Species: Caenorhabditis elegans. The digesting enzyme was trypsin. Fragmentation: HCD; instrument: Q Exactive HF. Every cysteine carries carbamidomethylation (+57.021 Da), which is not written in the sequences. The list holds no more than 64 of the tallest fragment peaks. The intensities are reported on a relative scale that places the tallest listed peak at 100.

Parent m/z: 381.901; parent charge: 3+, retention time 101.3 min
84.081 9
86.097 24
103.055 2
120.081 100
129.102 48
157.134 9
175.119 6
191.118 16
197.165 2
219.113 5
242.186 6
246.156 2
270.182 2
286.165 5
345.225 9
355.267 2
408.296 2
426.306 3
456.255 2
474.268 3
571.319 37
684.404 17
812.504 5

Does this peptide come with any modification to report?
No modifications to list.

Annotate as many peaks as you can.
120.081 = imm F, 571.319 = y5, 86.097 = imm L/I, 684.404 = y6, 191.118 = a2, 345.225 = y3, 84.081 = imm K-NH3, 242.186 = int IK, 175.119 = y1, 812.504 = y7, 286.165 = y5++, 219.113 = b2, 426.306 = int AIKL, 474.268 = y4, 456.255 = y4-H2O, 246.156 = y2

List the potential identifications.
{"FAIKLPEVAR": "high"}

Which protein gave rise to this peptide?
Eukaryotic translation initiation factor 2 subunit 2 (eif-2beta, Q21230), residues 114 to 123.

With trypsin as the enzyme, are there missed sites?
1 missed, following K4.